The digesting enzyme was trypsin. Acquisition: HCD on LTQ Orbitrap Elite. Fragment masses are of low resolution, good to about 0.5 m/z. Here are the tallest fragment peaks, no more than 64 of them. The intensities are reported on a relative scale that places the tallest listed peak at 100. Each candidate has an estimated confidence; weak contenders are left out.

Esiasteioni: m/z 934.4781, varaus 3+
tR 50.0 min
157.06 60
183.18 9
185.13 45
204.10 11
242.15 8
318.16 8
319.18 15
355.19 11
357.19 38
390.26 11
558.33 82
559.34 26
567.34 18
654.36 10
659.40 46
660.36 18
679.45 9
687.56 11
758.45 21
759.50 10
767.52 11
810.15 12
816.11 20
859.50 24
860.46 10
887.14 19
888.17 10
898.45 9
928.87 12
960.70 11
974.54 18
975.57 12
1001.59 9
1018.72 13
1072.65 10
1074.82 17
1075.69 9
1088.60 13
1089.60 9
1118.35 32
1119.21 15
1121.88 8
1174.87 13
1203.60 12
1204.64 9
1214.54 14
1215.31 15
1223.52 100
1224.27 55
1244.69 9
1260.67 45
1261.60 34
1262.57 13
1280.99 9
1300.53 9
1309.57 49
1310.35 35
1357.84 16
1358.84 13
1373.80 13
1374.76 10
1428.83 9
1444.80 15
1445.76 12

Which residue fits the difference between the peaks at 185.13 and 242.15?
The match is glycine (G): gap 57.02, residue mass 57.02.

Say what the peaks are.
y2: 204.10
y3: 319.18
y4: 390.26
y6: 558.33
y7: 659.40
y8: 758.45
y9: 859.50
y10: 974.54
y11: 1088.60
y12: 1203.60
y13: 1260.67
y14: 1373.80
y14^2: 687.56
y15: 1444.80
y19^2: 960.70
y21^2: 1074.82
y22^2: 1118.35
y23^2: 1174.87
y24^2: 1223.52
y24^3: 816.11
y25^2: 1280.99
y26^2: 1309.57
b2: 185.13
b3: 242.15
b4: 357.19
b6: 567.34
b7: 654.36
b8: 767.52
b13: 1357.84
b14: 1428.83
a2: 157.06
precursor-18^3: 928.87
y6 M+1: 559.34
y7 M+1: 660.36
y8 M+1: 759.50
y9 M+1: 860.46
y10 M+1: 975.57
y11 M+1: 1089.60
y12 M+1: 1204.64
y13 M+1: 1261.60
b13 M+1: 1358.84
y14 M+1: 1374.76
y15 M+1: 1445.76

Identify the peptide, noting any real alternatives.
AIGDPLSIDTKFVALGDNDTVTPAADGK
P(correct): 0.99

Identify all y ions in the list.
y2, y3, y4, y6, y7, y8, y9, y10, y11, y12, y13, y14, y15, y19, y21, y22, y23, y24, y25 and y26.

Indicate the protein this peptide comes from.
SLH domain-containing protein (Ccel_3398, B8I1Q1, Ruminiclostridium cellulolyticum), residues 695 to 722.

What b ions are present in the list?
b2, b3, b4, b6, b7, b8, b13 and b14.